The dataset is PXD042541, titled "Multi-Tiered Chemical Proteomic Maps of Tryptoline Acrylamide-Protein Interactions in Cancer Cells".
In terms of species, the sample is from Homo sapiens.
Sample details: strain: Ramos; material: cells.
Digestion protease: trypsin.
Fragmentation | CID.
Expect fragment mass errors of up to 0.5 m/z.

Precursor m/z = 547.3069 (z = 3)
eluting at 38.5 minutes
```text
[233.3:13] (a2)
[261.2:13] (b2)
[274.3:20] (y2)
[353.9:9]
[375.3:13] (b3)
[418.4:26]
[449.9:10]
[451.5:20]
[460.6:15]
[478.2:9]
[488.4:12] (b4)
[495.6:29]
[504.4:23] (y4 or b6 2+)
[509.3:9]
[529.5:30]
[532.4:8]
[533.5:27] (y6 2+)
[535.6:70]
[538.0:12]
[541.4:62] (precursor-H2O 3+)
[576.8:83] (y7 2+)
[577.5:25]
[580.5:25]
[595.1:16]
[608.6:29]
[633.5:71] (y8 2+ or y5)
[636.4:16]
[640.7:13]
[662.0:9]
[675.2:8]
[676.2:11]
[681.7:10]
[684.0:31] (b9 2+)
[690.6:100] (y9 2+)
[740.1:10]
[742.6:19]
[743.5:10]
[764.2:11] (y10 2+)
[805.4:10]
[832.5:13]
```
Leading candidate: LFNLSK[TMTpro]EDDVR (confidence 99%)
Modifications: a TMTpro tag on K6
Formula: C66[13C]7H119N17[15N]2O23
Monoisotopic mass: 1638.8902 Da
Mass error: +5.3 ppm
Intensity explained: 50%
Protein match: Small ribosomal subunit protein eS6 (RPS6, P62753)
Position in protein: 144-154
Organism: Homo sapiens
Order not fixed by the main ion series: K6-D9, V10-R11